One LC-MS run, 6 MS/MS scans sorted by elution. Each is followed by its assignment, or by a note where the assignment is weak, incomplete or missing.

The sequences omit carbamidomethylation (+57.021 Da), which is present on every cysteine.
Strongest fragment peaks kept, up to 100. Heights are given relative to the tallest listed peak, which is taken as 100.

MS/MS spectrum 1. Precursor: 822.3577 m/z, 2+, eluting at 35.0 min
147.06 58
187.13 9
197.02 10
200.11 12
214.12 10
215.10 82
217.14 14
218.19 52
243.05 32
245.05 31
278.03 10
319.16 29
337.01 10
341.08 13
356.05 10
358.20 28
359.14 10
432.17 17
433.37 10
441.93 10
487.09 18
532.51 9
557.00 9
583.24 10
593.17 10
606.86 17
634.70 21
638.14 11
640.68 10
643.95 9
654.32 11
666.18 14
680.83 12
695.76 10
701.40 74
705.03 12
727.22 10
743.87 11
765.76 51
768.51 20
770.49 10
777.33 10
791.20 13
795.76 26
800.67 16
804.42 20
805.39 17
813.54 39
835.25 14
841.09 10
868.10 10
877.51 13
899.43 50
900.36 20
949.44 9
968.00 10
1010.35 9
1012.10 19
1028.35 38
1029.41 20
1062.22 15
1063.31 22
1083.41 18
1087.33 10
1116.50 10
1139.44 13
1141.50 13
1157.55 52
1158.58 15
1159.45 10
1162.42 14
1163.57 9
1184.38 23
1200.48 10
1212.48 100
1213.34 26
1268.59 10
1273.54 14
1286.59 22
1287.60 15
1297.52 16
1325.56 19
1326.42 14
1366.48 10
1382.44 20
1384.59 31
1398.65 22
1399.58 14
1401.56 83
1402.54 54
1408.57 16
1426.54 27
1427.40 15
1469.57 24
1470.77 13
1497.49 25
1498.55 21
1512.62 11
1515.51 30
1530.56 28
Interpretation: LEDEEEMNAELTAK with a sodium ion in place of a proton (+21.982 Da); the site is not settled, probability 0.90
Precursor neutral mass: 1642.701 Da
Identified fragments: 147.06 is y1, 200.11 is y2-H2O, 215.10 is a2, 218.19 is y2, 243.05 is b2, 319.16 is y3, 358.20 is b3, 359.14 is b3 isotope, 432.17 is y4, 487.09 is b4, 583.24 is y5, 643.95 is y11^2+, 654.32 is y6, 701.40 is y12^2+, 727.22 is b6-H2O, 765.76 is y13^2+, 768.51 is y7, 813.54 is prec-H2O^2+, 899.43 is y8, 900.36 is y8 isotope, 1028.35 is y9, 1029.41 is y9 isotope, 1139.44 is y10-H2O, 1157.55 is y10, 1158.58 is y10 isotope, 1212.48 is b10, 1213.34 is b10 isotope, 1286.59 is y11, 1287.60 is y11 isotope, 1325.56 is b11, 1326.42 is b11 isotope, 1401.56 is y12, 1402.54 is y12 isotope, 1408.57 is b12-H2O, 1426.54 is b12, 1427.40 is b12 isotope, 1497.49 is b13, 1498.55 is b13 isotope, 1512.62 is y13-H2O, 1530.56 is y13

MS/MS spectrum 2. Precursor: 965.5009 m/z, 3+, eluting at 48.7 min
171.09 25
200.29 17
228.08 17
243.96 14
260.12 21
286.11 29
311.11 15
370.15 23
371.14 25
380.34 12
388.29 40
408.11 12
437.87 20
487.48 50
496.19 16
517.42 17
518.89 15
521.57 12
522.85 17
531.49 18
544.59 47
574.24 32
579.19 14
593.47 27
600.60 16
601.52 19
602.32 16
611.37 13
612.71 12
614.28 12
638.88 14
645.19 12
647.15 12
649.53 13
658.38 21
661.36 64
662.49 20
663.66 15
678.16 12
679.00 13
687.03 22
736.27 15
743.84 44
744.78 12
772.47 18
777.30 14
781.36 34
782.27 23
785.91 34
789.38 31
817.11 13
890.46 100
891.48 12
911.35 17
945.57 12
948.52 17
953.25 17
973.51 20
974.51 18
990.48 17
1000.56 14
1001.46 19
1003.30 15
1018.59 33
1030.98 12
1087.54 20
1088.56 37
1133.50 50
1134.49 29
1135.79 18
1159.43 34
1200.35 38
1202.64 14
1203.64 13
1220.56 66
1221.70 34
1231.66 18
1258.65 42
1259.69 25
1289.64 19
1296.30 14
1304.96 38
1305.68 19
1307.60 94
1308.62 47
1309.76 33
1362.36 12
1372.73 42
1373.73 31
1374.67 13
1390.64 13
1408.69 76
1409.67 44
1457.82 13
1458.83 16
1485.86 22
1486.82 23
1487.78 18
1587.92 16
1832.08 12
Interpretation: VADPIERPSPPVNLTSSDQTQSSVQLK isolated at M+1, probability 0.70; else VADPIERPSPPVN[Deamidated]LTSSDQTQSSVQLK, probability 0.15
Precursor neutral mass: 2893.481 Da (M+1 peak)
Identified fragments for the leading candidate: 171.09 is b2, 260.12 is y2, 286.11 is b3, 388.29 is y3, 487.48 is y4, 496.19 is b5, 574.24 is y5, 661.36 is y6, 662.49 is y6 isotope, 687.03 is b13^2+, 743.84 is b14^2+, 781.36 is b7, 789.38 is y7, 890.46 is y8, 891.48 is y8 isotope, 948.52 is b9-NH3, 1000.56 is y9-H2O, 1001.46 is y9-NH3, 1018.59 is y9, 1133.50 is y10, 1134.49 is y10 isotope, 1159.43 is b11, 1220.56 is y11, 1221.70 is y11 isotope, 1258.65 is b12, 1259.69 is b12 isotope, 1289.64 is y12-H2O, 1304.96 is y24^2+, 1307.60 is y12, 1308.62 is y12 isotope, 1362.36 is y25^2+, 1372.73 is b13, 1373.73 is b13 isotope, 1390.64 is y13-H2O, 1408.69 is y13, 1409.67 is y13 isotope, 1485.86 is b14, 1486.82 is b14 isotope

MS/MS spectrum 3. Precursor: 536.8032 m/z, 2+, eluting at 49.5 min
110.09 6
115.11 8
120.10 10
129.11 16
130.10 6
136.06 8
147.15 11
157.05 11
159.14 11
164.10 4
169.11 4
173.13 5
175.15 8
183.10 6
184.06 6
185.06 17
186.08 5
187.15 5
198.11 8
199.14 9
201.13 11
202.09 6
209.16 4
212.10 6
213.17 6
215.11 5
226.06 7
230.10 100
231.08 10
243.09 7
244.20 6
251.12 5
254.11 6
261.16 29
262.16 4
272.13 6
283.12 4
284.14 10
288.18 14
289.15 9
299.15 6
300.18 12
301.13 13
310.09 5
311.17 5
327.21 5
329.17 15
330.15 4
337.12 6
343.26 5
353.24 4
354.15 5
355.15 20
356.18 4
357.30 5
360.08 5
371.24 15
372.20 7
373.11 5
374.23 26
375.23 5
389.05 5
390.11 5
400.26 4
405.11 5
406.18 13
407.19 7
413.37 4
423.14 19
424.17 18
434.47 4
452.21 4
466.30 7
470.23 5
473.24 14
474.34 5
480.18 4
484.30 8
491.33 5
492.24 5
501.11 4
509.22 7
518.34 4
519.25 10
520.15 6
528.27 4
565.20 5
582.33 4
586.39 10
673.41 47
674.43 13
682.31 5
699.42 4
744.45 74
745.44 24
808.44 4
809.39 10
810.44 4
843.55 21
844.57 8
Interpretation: NN[Deamidated]VASLVINK, probability 0.70; else N[Deamidated]NVASLVINK, probability 0.30
Localization is not certain.
Precursor neutral mass: 1071.592 Da
Identified fragments for the leading candidate: 129.11 is y1-H2O, 147.15 is y1, 212.10 is b2-H2O, 230.10 is b2, 261.16 is y2, 301.13 is a3, 329.17 is b3, 374.23 is y3, 375.23 is y3 isotope, 400.26 is b4, 470.23 is b5-NH3, 473.24 is y4, 474.34 is y4 isotope, 582.33 is b6-H2O, 586.39 is y5, 673.41 is y6, 674.43 is y6 isotope, 682.31 is b7-NH3, 699.42 is b7, 744.45 is y7, 745.44 is y7 isotope, 843.55 is y8, 844.57 is y8 isotope

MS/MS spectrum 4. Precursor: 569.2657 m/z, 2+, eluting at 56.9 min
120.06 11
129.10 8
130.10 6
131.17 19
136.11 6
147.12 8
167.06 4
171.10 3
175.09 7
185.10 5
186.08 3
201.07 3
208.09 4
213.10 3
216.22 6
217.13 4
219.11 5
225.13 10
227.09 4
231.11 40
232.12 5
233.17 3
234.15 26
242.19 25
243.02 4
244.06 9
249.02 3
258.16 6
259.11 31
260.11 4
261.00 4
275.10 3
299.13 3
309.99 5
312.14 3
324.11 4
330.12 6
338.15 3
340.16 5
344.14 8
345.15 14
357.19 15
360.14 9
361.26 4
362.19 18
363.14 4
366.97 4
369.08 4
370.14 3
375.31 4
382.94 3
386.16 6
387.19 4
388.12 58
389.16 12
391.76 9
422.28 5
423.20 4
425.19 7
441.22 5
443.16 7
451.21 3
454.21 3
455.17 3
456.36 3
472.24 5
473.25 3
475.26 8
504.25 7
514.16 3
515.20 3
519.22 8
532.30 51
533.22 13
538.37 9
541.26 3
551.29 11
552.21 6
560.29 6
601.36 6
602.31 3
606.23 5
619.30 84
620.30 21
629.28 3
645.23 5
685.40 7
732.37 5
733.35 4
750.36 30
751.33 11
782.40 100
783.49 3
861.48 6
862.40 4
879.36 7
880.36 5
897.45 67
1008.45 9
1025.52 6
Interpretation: E[Dehydrated]FEMSGLQSK, probability 0.75; else EFE[Dehydrated]MSGLQSK, probability 0.10
Localization is not certain.
Precursor neutral mass: 1136.517 Da
Identified fragments for the leading candidate: 120.06 is immonium F, 129.10 is y1-H2O, 147.12 is y1, 231.11 is a2, 234.15 is y2, 259.11 is b2, 344.14 is y3-H2O, 345.15 is y3-NH3, 360.14 is a3, 362.19 is y3, 363.14 is y3 isotope, 388.12 is b3, 389.16 is b3 isotope, 475.26 is y4, 519.22 is b4, 532.30 is y5, 533.22 is y5 isotope, 601.36 is y6-H2O, 606.23 is b5, 619.30 is y6, 620.30 is y6 isotope, 645.23 is b6-H2O, 732.37 is y7-H2O, 750.36 is y7, 751.33 is y7 isotope, 861.48 is y8-H2O, 879.36 is y8, 880.36 is y8 isotope, 1008.45 is y9-H2O

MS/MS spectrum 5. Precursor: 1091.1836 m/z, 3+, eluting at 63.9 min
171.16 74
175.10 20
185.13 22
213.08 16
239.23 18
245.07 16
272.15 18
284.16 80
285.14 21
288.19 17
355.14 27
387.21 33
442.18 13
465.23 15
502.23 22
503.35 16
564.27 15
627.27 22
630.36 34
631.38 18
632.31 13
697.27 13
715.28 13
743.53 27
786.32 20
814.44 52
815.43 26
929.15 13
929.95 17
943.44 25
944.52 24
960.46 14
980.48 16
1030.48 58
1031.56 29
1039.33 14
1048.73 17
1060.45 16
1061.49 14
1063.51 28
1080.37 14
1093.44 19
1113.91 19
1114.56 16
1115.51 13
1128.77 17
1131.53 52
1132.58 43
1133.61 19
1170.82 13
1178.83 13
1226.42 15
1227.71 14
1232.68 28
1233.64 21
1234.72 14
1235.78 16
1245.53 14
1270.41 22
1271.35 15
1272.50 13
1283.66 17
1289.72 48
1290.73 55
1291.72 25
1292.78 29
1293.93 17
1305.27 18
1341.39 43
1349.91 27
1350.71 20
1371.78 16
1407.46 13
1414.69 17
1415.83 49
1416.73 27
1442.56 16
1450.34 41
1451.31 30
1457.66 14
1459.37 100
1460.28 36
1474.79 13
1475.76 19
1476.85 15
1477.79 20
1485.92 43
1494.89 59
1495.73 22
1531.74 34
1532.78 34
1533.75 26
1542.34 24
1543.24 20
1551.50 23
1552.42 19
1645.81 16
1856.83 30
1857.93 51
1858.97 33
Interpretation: AVLASMDNENMHTPDIGGQ[Deamidated]GTTSEAIQDVIR, probability 0.60; else AVLASMDNENMHTPDIGGQGTTSEAIQDVIR isolated at M+1, probability 0.15
The extra dalton could be deamidation or an isotope peak.
Precursor neutral mass: 3270.529 Da
Identified fragments for the leading candidate: 171.16 is b2, 175.10 is y1, 284.16 is b3, 288.19 is y2, 355.14 is b4, 387.21 is y3, 442.18 is b5, 502.23 is y4, 630.36 is y5, 631.38 is y5 isotope, 743.53 is y6, 814.44 is y7, 815.43 is y7 isotope, 929.95 is y18^2+, 943.44 is y8, 980.48 is y19^2+, 1030.48 is y9, 1031.56 is y9 isotope, 1048.73 is y20^2+, 1113.91 is y21^2+, 1131.53 is y10, 1132.58 is y10 isotope, 1232.68 is y11, 1233.64 is y11 isotope, 1235.78 is y23^2+, 1289.72 is y12, 1292.78 is y24^2+, 1414.69 is b13, 1415.83 is y26^2+, 1457.66 is y14-H2O, 1459.37 is y27^2+, 1475.76 is y14, 1476.85 is y14 isotope, 1494.89 is y28^2+, 1542.34 is y29-H2O^2+, 1551.50 is y29^2+, 1645.81 is y16, 1857.93 is y18, 1858.97 is y18 isotope

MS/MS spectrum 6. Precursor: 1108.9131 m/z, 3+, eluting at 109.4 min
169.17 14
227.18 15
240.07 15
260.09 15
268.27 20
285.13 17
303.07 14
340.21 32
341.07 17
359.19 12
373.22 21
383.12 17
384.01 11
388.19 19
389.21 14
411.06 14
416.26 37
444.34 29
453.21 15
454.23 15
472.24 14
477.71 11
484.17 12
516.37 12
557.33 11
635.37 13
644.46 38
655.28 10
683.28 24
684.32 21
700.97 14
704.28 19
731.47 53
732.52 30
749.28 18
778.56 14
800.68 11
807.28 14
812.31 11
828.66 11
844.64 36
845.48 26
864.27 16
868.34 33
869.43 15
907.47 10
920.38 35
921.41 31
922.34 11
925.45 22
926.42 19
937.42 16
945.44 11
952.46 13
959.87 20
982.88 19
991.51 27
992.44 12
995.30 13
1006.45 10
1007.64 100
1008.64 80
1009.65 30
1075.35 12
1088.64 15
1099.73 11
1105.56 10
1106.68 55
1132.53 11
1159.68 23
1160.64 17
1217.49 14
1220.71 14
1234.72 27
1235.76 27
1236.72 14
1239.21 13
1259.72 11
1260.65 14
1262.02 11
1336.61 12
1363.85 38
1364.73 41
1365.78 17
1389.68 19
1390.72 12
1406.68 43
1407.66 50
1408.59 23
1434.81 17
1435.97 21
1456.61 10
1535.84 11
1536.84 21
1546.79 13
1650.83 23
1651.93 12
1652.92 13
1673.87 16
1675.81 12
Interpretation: LGGGMPGLGQGPPTDAPAVDTAEQVYISSLALLK isolated at M+1, probability 0.80; else LGGGMPGLGQ[Deamidated]GPPTDAPAVDTAEQVYISSLALLK, probability 0.05
The extra dalton could be deamidation or an isotope peak.
Precursor neutral mass: 3323.717 Da (M+1 peak)
Identified fragments for the leading candidate: 260.09 is y2, 285.13 is b4, 373.22 is y3, 388.19 is a5, 416.26 is b5, 444.34 is y4, 557.33 is y5, 644.46 is y6, 683.28 is b8, 731.47 is y7, 732.52 is y7 isotope, 828.66 is b19-H2O^2+, 844.64 is y8, 868.34 is b10, 869.43 is b10 isotope, 907.47 is b11-H2O, 925.45 is b11, 945.44 is b21^2+, 959.87 is y18^2+, 995.30 is y19^2+, 1007.64 is y9, 1008.64 is y9 isotope, 1088.64 is y10-H2O, 1106.68 is y10, 1220.71 is b14, 1234.72 is y11, 1363.85 is y12, 1389.68 is b16-NH3, 1390.72 is b16-NH3 isotope, 1406.68 is b16, 1434.81 is y13, 1535.84 is y14, 1650.83 is y15, 1651.93 is y15 isotope, 1673.87 is b19

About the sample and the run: The origin of the sample is Homo sapiens. Digestion of the proteins employed trypsin. Data were collected with HCD fragmentation on Orbitrap Fusion Lumos. Fragment tolerance: 0.5 m/z.